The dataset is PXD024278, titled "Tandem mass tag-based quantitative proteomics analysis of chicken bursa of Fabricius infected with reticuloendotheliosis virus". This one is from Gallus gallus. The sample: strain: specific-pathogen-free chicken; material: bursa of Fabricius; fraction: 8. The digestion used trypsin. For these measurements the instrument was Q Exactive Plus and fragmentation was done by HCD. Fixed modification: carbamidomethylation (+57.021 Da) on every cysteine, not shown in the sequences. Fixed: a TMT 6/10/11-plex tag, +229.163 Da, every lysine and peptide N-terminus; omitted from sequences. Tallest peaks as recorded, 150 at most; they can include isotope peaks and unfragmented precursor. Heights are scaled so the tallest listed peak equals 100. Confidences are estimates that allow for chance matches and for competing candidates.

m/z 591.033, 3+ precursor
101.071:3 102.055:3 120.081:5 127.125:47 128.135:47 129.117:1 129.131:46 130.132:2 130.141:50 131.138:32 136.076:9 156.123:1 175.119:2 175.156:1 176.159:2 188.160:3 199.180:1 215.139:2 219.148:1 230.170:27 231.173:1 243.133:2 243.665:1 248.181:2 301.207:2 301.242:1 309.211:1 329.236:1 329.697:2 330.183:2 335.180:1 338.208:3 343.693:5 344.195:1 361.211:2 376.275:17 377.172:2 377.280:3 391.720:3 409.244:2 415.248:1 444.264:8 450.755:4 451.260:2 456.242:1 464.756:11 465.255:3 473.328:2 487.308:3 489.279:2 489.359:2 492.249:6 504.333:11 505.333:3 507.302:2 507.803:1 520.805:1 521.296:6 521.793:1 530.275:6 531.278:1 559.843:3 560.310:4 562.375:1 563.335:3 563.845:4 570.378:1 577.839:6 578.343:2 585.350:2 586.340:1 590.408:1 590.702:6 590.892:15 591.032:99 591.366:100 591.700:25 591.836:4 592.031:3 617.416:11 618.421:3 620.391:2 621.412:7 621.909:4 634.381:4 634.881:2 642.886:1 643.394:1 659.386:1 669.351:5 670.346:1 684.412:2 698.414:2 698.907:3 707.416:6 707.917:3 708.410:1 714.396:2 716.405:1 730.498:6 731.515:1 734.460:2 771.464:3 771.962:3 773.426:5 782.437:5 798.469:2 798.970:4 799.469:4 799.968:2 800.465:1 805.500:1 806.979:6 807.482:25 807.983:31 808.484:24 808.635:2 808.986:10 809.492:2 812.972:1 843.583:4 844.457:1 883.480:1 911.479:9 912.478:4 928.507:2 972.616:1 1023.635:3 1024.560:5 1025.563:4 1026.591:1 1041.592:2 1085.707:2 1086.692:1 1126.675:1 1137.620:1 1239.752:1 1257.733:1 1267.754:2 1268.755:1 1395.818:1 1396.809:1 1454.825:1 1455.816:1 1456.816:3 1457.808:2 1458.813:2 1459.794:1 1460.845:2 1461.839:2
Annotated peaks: y(1) 376.28 | y(2) 504.33 | y(3) 617.42 | y(3) 2+ 309.21 | y(4) 730.50 | y(5) 843.58 | y(6) 972.62 | y(7) 1085.71 | y(8) 2+ 621.41 | b(1) 301.21 | b(2) 415.25 | b(3) 530.28 | b(4) 2+ 343.69 | b(6) 928.51 | b(6) 2+ 464.76 | b(7) 1041.59 | b(7) 2+ 521.30 | b(8) 2+ 577.84 | b(9) 1267.75 | b(9) 2+ 634.38 | b(10) 1395.82 | b(10) 2+ 698.41 | y(2)-NH3 487.31 | b(4)-NH3 669.35 | b(4)-NH3 2+ 335.18 | b(5)-NH3 782.44 | b(5)-NH3 2+ 391.72 | b(6)-NH3 911.48 | b(6)-NH3 2+ 456.24 | b(7)-NH3 1024.56 | a(9) 1239.75 | precursor-NH3 3+ 585.35 | precursor 3+ 591.03 | imm(Q) 101.07 | imm(E) 102.06 | tag ion 230.17 | reporter 127.13 | reporter 128.14 | reporter 129.13 | reporter 130.13 | reporter 130.14 | reporter 131.14 | tag ion M+1 231.17 | b(4) 2+ M+1 344.20 | y(1) M+1 377.28 | b(6) 2+ M+1 465.26 | y(2) M+1 505.33 | b(7) 2+ M+1 521.79 | b(3) M+1 531.28 | b(8) 2+ M+1 578.34 | precursor 3+ M+1 591.37 | precursor 3+ M+2 591.70 | precursor 3+ M+3 592.03 | y(3) M+1 618.42 | y(8) 2+ M+1 621.91 | b(9) 2+ M+1 634.88 | b(6)-NH3 M+1 912.48 | b(7)-NH3 M+1 1025.56 | b(9) M+1 1268.76
Proposed peptide: ANDRLELLLQK, 99%
PTMs: only the fixed ones
Chemical formula: C73[13C]8H141N19[15N]2O22
Monoisotopic mass: 1770.0769 Da
Neutral mass: 1770.077 Da
Residues whose order the peaks leave open: none